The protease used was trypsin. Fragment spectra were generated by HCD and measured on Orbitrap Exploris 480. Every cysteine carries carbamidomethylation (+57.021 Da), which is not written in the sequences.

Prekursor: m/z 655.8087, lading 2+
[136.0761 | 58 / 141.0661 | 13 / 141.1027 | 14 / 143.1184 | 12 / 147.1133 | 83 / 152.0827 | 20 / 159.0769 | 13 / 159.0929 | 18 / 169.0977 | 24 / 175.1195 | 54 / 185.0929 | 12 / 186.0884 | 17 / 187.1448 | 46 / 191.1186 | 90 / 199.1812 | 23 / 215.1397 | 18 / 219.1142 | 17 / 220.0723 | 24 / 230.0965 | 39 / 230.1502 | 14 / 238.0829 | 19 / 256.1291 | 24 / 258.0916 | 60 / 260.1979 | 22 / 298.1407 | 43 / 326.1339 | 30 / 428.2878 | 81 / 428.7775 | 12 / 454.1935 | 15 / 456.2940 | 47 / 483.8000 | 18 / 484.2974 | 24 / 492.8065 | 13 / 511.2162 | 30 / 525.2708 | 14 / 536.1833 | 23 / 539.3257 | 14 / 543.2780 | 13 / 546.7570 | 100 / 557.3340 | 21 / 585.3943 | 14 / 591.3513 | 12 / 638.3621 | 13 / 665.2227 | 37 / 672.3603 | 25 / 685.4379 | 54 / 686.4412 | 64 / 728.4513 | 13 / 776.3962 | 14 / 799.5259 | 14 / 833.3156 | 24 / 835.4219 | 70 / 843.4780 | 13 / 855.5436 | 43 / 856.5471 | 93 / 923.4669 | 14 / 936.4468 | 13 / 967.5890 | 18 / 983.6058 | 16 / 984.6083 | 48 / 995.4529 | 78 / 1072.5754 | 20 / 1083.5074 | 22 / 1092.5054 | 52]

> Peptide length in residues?
11 residues long.

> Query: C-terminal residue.
Lysine, symbol K.

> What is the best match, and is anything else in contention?
* AFPCYDEPAIK | 0.99

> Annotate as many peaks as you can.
{"136.0761": "Imm-Y", "147.1133": "y1", "191.1186": "a2", "219.1142": "b2", "260.1979": "y2", "298.1407": "internal-EPA", "428.2878": "y4", "536.1833": "internal-PCYD", "539.3257": "y5-18", "546.7570": "y9^2", "557.3340": "y5", "665.2227": "internal-PCYDE", "672.3603": "y6", "835.4219": "y7", "995.4529": "y8", "1092.5054": "y9"}

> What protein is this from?
Aminopeptidase (apn2, O76151), residues 172 to 182; number of other genes with the same peptide: 1.

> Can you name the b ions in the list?
b2.

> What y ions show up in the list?
y1, y2, y4, y5, y6, y7, y8 and y9.

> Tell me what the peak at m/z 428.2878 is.
Peak m/z 428.2878 -> y4: the last 4 residues (PAIK), charge 1+.